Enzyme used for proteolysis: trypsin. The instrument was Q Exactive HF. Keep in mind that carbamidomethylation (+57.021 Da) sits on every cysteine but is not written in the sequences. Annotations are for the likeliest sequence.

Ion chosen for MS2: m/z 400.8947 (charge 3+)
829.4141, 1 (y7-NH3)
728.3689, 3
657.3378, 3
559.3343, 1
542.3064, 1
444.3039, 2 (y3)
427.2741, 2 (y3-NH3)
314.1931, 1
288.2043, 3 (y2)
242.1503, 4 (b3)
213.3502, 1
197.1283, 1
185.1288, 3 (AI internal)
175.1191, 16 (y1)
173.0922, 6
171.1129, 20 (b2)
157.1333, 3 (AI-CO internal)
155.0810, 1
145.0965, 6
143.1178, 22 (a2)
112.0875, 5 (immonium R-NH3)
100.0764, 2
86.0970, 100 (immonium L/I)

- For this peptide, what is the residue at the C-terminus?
  R (arginine).

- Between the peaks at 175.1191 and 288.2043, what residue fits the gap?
  gap=113.0852; residue=leucine or isoleucine (L/I); residue mass=113.0841

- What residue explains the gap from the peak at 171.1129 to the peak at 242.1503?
  The separation is 71.0374, consistent with alanine (A) at residue mass 71.0371.

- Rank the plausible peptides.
  VAAIEDASRLR (85%); or IGLATADDIRR (10%)

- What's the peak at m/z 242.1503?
  m/z 242.1503, ion b3, the first 3 residues (VAA), charge 1+.